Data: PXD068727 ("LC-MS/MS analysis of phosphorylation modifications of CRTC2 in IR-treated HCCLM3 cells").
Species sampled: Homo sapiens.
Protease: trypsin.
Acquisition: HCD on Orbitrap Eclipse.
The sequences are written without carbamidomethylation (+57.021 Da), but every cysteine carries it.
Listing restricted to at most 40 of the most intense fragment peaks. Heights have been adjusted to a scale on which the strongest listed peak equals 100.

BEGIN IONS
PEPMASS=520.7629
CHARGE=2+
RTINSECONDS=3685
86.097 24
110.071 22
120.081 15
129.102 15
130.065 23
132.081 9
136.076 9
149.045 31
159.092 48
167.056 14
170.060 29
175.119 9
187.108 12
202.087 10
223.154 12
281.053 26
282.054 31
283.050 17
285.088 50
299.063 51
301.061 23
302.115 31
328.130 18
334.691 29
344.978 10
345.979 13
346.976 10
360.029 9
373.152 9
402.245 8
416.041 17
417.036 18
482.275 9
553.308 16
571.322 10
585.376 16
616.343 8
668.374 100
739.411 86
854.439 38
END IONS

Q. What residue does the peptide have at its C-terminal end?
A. A = alanine.

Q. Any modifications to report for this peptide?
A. Negative.

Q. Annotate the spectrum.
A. 187.11 = y2, 571.32 = y5, 668.37 = y6, 334.69 = y6 2+, 739.41 = y7, 854.44 = y8, 302.12 = b2, 373.15 = b3, 553.31 = y5-H2O, 482.28 = internal-PLRD, 86.10 = immonium L/I, 159.09 = immonium W

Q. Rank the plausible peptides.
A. WDAPLRDPA
P(correct): 0.99

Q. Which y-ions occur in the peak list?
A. y2, y5, y6, y7 and y8.

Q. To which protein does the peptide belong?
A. Progranulin (GRN, P28799), residues 580 to 588.

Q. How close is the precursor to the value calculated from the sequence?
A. Compared with the calculated m/z (520.7616), the error amounts to +2.5 ppm.